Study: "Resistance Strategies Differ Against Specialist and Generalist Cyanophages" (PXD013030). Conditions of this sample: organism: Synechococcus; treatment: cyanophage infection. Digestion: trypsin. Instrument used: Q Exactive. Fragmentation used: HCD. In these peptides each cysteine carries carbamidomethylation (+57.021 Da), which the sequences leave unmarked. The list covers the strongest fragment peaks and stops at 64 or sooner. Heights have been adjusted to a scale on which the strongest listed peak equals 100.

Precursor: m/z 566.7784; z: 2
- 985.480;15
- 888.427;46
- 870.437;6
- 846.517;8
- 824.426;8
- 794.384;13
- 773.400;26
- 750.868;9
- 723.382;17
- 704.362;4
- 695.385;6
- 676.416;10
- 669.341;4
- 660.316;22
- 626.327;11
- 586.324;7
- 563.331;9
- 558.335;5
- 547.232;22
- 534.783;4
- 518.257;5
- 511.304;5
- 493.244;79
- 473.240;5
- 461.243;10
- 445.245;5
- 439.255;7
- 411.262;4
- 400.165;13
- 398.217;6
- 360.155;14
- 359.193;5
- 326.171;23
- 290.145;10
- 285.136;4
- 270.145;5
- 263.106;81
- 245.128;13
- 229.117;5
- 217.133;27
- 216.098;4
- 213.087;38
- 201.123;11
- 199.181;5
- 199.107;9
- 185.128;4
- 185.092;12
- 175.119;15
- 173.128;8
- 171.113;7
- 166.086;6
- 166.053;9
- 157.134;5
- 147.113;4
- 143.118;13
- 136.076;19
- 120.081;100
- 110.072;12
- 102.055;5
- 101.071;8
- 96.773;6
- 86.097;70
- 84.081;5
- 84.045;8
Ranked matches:
1. FPDLLFHPM(+15.99) - high
Formula: C55H77N11O13S | Calculated mass: 1131.5423 Da | Precursor mass error: -0.0 ppm | Bonds covered: 8 of 8 | Measured neutral mass: 1131.542 Da | Termini: one end was not made by the enzyme | Order not fixed by the main ion series: none
Peak identities: 166.05: y1; 263.11: y2; 400.17: y3; 547.23: y4; 660.32: y5; 773.40: y6; 888.43: y7; 985.48: y8; 493.24: y8++; 245.13: b2; 360.16: b3; 473.24: b4; 586.32: b5; 102.06: y1-CH4SO; 199.11: y2-CH4SO; 824.43: y7-CH4SO; 461.24: y8-CH4SO++; 217.13: a2; 445.25: a4; 534.78: p-CH4SO++; 185.09: internal PD-CO; 201.12: internal DL-CO; 213.09: internal PD; 229.12: internal DL; 285.14: internal FH; 326.17: internal PDL; 398.22: internal LFH; 439.26: internal PDLL; 511.30: internal LLFH; 723.38: internal PDLLFH; 86.10: imm L/I; 110.07: imm H; 120.08: imm F